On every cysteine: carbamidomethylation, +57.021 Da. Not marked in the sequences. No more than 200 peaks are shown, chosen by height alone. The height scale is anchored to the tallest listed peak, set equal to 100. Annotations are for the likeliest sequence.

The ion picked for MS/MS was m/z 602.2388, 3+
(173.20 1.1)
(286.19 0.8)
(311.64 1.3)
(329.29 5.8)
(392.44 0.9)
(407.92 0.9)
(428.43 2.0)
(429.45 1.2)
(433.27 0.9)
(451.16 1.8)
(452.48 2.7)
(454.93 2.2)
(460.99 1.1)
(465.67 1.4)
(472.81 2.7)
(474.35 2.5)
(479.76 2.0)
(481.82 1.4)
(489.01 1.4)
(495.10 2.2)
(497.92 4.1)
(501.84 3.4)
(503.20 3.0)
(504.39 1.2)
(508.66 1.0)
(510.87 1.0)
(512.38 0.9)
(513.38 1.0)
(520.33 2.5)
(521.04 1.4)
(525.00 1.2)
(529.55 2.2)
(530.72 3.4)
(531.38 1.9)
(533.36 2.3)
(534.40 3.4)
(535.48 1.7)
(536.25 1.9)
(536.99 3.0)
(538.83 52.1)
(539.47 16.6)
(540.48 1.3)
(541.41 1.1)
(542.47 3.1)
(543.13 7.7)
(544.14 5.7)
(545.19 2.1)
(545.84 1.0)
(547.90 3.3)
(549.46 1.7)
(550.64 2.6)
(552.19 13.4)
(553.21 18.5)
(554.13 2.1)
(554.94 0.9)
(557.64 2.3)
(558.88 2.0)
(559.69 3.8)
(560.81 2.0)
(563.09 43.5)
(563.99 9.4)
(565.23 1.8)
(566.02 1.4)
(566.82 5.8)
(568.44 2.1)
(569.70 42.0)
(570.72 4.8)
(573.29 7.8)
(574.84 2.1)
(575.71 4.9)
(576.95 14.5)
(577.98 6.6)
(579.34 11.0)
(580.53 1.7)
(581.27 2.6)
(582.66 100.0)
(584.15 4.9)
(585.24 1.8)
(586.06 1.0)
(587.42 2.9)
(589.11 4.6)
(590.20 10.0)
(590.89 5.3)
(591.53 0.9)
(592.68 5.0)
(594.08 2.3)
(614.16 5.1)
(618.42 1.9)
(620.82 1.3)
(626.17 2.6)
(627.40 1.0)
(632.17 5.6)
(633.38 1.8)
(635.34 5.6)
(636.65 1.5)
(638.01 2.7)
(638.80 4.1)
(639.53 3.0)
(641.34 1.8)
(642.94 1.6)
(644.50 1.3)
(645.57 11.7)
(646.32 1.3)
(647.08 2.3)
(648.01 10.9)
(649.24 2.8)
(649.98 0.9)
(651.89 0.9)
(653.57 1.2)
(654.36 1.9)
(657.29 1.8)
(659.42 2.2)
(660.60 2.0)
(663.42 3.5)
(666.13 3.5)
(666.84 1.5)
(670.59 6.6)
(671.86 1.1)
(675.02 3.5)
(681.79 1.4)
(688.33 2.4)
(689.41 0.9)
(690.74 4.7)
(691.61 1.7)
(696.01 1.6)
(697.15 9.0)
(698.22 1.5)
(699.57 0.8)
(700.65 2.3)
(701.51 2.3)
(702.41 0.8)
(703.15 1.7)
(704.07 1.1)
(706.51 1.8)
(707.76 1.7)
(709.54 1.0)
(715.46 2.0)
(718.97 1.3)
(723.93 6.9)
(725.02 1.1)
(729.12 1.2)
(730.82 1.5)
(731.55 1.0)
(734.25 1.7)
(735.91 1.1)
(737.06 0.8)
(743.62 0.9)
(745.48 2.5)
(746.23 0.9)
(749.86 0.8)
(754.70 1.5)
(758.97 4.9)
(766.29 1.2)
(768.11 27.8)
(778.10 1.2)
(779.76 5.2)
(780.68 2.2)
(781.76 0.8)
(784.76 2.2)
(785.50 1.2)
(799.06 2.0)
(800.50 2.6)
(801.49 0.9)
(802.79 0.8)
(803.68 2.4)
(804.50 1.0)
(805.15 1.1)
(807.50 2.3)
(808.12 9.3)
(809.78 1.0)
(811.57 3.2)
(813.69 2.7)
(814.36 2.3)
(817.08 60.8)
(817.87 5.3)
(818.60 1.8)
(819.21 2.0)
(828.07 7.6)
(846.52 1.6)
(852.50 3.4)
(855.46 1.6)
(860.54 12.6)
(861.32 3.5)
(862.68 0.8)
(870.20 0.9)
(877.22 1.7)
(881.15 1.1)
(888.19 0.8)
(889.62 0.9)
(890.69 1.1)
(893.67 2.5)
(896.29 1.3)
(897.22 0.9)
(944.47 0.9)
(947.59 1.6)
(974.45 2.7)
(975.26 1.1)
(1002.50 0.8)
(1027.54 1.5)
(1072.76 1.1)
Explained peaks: y7 = 745.48 | y8 = 860.54 | y10^2 = 582.66 | y14^2 = 817.08 | y14-98^2 = 768.11 | b6-98 = 543.13 | y14-18^2 or y14-17^2 = 808.12 | precursor-98^3 = 569.70
Suggested sequence: TAGES(ph)DHS(ph)DLEASVVK (85%); alternatively TAGES(ph)DHSDLEAS(ph)VVK (5%)
The doubt is over which residue is modified.
PTMs: phosphorylation on S5 and phosphorylation on S8
Molecular formula: C67H111N19O35P2
Precursor error: -1.1 ppm
Share of listed intensity explained: 30%
Cleavages seen: 4 of 15
Measured neutral mass: 1803.695 Da

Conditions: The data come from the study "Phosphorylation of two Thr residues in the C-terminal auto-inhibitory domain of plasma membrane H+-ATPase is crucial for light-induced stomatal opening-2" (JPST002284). Origin (species): Arabidopsis thaliana. Recorded for this sample: material: guard cell protoplasts; extract: phosphopeptide enrichment (HAMMOC titania). Protease used: trypsin. Source instrument: LTQ Orbitrap. Low-resolution MS/MS; allow 0.5 m/z on fragment masses.